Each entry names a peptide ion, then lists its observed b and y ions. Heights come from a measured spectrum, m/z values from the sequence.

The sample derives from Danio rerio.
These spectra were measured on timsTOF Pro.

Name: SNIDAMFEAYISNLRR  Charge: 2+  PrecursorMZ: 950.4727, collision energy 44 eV
315.17  329 b3
331.22  493 y2
430.19  278 b4
444.30  266 y3
501.23  999 b5
558.35  721 y4
632.27  455 b6
645.38  759 y5
758.46  379 y6
779.34  303 b7
908.38  139 b8
921.53  139 y7
992.56  114 y8
1121.61  607 y9
1268.67  278 y10

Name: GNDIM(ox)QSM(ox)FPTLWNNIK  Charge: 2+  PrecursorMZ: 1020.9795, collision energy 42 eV
260.20  277 y2
287.10  188 b3
374.24  613 y3
400.18  485 b4
488.28  999 y4
547.22  495 b5
674.36  287 y5
675.28  237 b6
762.31  939 b7
787.45  495 y6
909.34  257 b8
985.55  712 y8
1056.41  247 b9
1132.61  267 y9
1279.65  485 y10
1367.60  495 b12
1494.74  267 y12
1553.68  89 b13

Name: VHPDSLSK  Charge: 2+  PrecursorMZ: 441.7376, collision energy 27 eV
234.14  655 y2
237.13  999 b2
347.23  413 y3
434.26  287 y4
449.21  482 b4
536.25  562 b5
549.29  103 y5
646.34  207 y6
736.36  356 b7
783.40  207 y7

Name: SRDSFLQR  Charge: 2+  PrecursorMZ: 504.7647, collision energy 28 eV
359.17  688 b3
416.26  835 y3
446.20  999 b4
563.33  410 y4
593.27  884 b5
650.36  835 y5
706.35  197 b6
765.39  720 y6
834.41  770 b7

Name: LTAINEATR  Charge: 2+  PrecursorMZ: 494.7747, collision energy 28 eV
215.14  219 b2
276.17  80 y2
286.18  251 b3
347.20  144 y3
476.25  262 y4
590.29  999 y5
703.37  625 y6
774.41  679 y7
875.46  208 y8

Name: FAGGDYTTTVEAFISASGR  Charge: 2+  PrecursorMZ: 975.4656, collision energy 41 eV
319.17  811 y3
333.16  782 b4
448.18  811 b5
477.24  449 y5
590.33  637 y6
611.25  999 b6
712.29  507 b7
737.39  536 y7
808.43  622 y8
813.34  507 b8
914.39  174 b9
937.47  159 y9
1013.46  521 b10
1036.54  492 y10
1137.59  348 y11
1142.50  405 b11
1238.64  188 y12
1339.69  130 y13

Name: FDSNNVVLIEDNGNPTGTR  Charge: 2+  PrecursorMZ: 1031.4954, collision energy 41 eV
333.19  259 y3
434.24  366 y4
464.18  205 b4
531.29  357 y5
578.22  464 b5
645.33  312 y6
677.29  518 b6
702.35  294 y7
776.36  999 b7
816.40  196 y8
889.44  116 b8
931.42  606 y9
1002.53  170 b9
1060.47  428 y10
1131.57  107 b10
1173.55  277 y11
1286.63  392 y12
1360.64  330 b12
1385.70  80 y13

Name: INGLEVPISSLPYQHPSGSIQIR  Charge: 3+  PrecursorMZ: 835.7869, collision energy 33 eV
285.16  684 b3
288.20  407 y2
398.24  296 b4
497.78  564 y9^2
527.28  490 b5
616.38  740 y5
626.35  213 b6
691.86  389 y12^2
748.40  222 y13^2
791.92  120 y14^2
835.44  426 y15^2
836.49  999 b8
857.48  268 y8
940.50  314 y17^2
990.04  472 y18^2
994.54  518 y9
1054.56  176 y19^2
1123.64  83 b11
1139.61  185 y21^2
1383.75  83 b13